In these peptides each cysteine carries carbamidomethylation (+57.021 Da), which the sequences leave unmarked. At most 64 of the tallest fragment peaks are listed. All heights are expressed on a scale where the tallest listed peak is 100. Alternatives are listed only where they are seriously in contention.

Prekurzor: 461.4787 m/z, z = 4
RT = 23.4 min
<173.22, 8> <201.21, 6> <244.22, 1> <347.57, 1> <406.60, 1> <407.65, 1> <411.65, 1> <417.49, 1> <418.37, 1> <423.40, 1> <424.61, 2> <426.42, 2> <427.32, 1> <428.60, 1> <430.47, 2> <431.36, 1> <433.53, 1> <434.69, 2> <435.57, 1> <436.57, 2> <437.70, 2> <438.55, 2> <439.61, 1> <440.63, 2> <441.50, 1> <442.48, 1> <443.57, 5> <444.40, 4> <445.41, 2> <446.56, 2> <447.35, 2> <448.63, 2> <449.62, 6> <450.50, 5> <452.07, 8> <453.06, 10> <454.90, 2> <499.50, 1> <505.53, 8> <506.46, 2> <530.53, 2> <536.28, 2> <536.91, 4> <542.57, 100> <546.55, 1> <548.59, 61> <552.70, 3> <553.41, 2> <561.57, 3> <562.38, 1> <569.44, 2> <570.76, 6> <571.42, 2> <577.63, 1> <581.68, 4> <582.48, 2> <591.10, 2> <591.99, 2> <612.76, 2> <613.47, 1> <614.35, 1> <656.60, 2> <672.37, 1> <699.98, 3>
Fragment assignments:
569.44  y9++
699.98  y12++ +SSS
548.59  y14+++ +ED
201.21  b2+ +TV
542.57  b10++
173.22  a2+
505.53  y8++ or y13+++
Peptide candidates:
1) TVEDSSSQIHVNKENR - 0.99
Mods: none | Calculated monoisotopic mass: 1841.8868 Da | Mass error: -0.6 ppm | Explained intensity: 59% | Bonds covered: 4 of 15 | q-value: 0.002 | Measured neutral mass: 1841.886 Da

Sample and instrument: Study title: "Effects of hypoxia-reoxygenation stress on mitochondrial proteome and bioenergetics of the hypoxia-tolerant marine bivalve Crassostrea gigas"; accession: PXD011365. The specimen is from Magallana gigas. Digestion enzyme: trypsin. Acquired with CID fragmentation. Expect fragment mass errors of up to 0.5 m/z.